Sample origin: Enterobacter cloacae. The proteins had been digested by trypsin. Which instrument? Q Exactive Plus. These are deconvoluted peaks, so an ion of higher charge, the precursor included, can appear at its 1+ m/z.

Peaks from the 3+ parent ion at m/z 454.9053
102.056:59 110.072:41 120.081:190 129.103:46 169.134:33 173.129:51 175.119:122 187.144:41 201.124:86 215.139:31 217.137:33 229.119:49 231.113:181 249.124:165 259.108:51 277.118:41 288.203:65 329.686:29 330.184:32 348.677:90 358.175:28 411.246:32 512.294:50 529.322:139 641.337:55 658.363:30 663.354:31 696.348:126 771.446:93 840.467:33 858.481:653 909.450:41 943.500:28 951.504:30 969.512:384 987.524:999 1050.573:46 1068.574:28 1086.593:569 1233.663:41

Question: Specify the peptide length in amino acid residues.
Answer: Length: 11 residues.

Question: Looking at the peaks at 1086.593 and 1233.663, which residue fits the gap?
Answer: The distance between the peaks is 147.070, which fits the residue mass of phenylalanine (F), 147.068.

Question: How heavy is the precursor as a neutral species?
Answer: Evaluating 3 × (m/z − 1.00728) gives 1361.694 Da.

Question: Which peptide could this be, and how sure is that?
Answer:
* EFVESLETPRR, secure

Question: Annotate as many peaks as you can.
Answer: {"102.056": "a1", "120.081": "F immonium", "173.129": "int SL-CO", "175.119": "y1", "201.124": "int SL", "229.119": "int VE", "249.124": "a2", "259.108": "b2-H2O", "277.118": "b2", "329.686": "y5++", "358.175": "b3-H2O", "411.246": "y3-NH3", "512.294": "y4-NH3", "529.322": "y4", "641.337": "y5-NH3", "658.363": "y5", "771.446": "y6", "840.467": "y7-H2O", "858.481": "y7", "969.512": "y8-H2O", "987.524": "y8", "1068.574": "y9-H2O", "1086.593": "y9", "1233.663": "y10"}

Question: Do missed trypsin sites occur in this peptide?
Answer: 1 (after R10).

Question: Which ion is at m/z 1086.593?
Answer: The m/z 1086.593 peak is y9, meaning the last 9 residues (VESLETPRR), charge 1+.

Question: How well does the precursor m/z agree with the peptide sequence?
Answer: The theoretical value, m/z 454.9053, yields a relative error of +0.1 ppm.